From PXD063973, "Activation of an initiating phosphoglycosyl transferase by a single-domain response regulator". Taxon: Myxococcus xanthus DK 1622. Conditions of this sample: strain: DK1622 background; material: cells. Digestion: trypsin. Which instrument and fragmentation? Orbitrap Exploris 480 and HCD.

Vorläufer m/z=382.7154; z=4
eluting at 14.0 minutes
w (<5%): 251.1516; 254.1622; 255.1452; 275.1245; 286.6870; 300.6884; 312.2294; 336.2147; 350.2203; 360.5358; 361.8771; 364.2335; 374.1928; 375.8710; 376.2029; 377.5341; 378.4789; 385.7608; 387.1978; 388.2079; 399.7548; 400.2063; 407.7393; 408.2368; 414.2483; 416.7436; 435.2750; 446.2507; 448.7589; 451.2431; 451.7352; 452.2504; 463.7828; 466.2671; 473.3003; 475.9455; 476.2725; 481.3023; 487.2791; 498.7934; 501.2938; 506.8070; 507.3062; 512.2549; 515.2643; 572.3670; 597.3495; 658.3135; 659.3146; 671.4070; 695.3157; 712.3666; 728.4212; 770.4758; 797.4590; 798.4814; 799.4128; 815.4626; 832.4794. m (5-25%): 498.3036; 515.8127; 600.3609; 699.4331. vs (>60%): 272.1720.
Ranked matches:
#1 VVLLHHVAGSQDPR (confidence 99%)
Theoretical neutral mass: 1526.8318 Da | Mass error: +0.5 ppm | Explained intensity: 62% | Backbone bonds with an ion: 8 of 13 | Taxon: Myxococcus xanthus | Neutral mass: 1526.832 Da | Stretches of unproven order: V1-L3, L4-H6, P13-R14
Peak assignments: internal LH at 251.15; y2-H2O+ at 254.16; y2-NH3+ at 255.15; y2+ at 272.17; internal HH at 275.12; b3+ at 312.23; b6++ at 350.22; internal LLH at 364.23; internal HHV at 374.19; y3+ at 387.20; internal LHH at 388.21; b7++ at 399.75; b8++ at 435.28; b9++ at 463.78; internal LHHV at 487.28; internal LLHH at 501.29; b10++ at 507.31; y4+ at 515.26; y6+ at 659.31; b6+ at 699.43